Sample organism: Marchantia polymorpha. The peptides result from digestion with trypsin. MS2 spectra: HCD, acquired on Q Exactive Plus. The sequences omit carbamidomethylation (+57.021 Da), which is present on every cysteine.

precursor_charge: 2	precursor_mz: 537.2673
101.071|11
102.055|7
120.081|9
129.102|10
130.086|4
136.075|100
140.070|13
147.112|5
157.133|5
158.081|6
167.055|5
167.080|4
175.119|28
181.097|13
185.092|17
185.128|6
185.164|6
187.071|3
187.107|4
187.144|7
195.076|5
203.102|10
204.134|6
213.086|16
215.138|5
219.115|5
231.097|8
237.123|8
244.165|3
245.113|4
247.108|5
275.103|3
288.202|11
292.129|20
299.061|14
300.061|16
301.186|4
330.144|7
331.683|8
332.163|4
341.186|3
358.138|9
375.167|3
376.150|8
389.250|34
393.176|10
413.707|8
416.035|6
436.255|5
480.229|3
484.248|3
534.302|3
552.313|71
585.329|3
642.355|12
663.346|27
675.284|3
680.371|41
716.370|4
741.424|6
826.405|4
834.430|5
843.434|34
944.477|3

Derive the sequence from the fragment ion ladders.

Precursor (2+) at m/z 537.2673: neutral mass 1072.520 Da.

Starting from water plus a proton (19.018), the y series reads from the C-terminus:
y1 175.119: +156.101 = R
y2 288.202: +113.083 = L/I
y3 389.250: +101.048 = T
y4 552.313: +163.063 = Y
y5 680.371: +128.058 = Q
y6 843.434: +163.063 = Y
y7 944.477: +101.043 = T
Remainder from the last y ion to MH+: 129.05 = E

This spectrum was matched to ETYQYTIR, which has a computed mass of 1072.519 Da. Caveat: nothing in these steps tells L from I.

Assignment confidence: 99%
Assigned peaks: immonium Q 101.071; a1 102.055; immonium Y 136.075; y1 175.119; internal TI-CO 187.144; a2 203.102; b2-H2O 213.086; internal TI 215.138; b2 231.097; y2 288.202; internal YQ 292.129; y5-H2O 2+ 331.683; internal TYQ-H2O 375.167; b3-H2O 376.150; y3 389.250; internal TYQ 393.176; y6-NH3 2+ 413.707; y4-H2O 534.302; y4 552.313; y5-NH3 663.346; y5 680.371; y6-NH3 826.405; y6 843.434; y7 944.477